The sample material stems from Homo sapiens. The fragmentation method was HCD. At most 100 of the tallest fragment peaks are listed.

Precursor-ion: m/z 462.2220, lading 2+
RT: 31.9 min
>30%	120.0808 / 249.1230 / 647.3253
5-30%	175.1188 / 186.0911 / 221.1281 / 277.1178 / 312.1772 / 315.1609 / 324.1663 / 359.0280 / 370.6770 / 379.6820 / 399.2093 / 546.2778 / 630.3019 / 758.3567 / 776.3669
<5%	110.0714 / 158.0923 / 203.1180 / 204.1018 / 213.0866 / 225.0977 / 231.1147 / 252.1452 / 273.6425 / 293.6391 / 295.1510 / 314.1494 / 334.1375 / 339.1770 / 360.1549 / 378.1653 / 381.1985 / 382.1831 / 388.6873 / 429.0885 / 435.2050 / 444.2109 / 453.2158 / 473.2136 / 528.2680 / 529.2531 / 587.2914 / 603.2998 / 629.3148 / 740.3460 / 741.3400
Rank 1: FETFSHR - 99%
Modifications: none | Elemental formula: C42H58N12O12 | Matched intensity: 88% | Bonds covered: 6 of 6 | Protein match: Aldehyde dehydrogenase, dimeric NADP-preferring (ALDH3A1, P30838) | Organism: Homo sapiens
Peak labels:
175.1188 → y1+
312.1772 → y2+
399.2093 → y3+
546.2778 → y4+
273.6425 → y4++
647.3253 → y5+
324.1663 → y5++
776.3669 → y6+
388.6873 → y6++
277.1178 → b2+
378.1653 → b3+
158.0923 → y1-NH3+
295.1510 → y2-NH3+
381.1985 → y3-H2O+
382.1831 → y3-NH3+
528.2680 → y4-H2O+
529.2531 → y4-NH3+
629.3148 → y5-H2O+
630.3019 → y5-NH3+
315.1609 → y5-H2O++
758.3567 → y6-H2O+
379.6820 → y6-H2O++
360.1549 → b3-H2O+
249.1230 → a2+
453.2158 → parent-H2O++
225.0977 → internal SH
473.2136 → internal TFSH
110.0714 → immonium H
120.0808 → immonium F